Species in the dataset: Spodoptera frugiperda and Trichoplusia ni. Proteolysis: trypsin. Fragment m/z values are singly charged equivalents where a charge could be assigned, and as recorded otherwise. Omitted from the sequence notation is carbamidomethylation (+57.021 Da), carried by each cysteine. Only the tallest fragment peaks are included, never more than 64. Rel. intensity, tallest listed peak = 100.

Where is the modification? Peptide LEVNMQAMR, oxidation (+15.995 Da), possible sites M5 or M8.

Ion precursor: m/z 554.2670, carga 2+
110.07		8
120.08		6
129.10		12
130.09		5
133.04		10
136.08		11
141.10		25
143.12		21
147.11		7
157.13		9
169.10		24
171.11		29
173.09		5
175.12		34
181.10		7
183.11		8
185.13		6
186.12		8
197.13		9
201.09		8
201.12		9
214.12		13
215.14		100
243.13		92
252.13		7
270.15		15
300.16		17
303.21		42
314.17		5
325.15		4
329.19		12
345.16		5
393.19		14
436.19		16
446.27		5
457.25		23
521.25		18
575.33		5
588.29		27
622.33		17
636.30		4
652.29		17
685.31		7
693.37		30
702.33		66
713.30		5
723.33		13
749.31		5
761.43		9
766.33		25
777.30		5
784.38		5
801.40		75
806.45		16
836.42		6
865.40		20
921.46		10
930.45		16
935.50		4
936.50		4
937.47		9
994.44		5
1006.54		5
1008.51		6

The residue carrying it is M8: LEVNMQAM[Oxidation]R. The assignment to M8 agrees with y3 at 393.19 and y4 at 521.25, while the assignment to M5 does not.

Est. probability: 99%
Fragment assignments:
215.14 a2
243.13 b2
801.40 y7-CH4SO
702.33 y6-CH4SO
175.12 y1
588.29 y5-CH4SO
766.33 y6
457.25 y4-CH4SO
865.40 y7
521.25 y4
652.29 y5
930.45 y8-CH4SO
393.19 y3
329.19 y3-CH4SO
749.31 y6-NH3
345.16 VNM internal
994.44 y8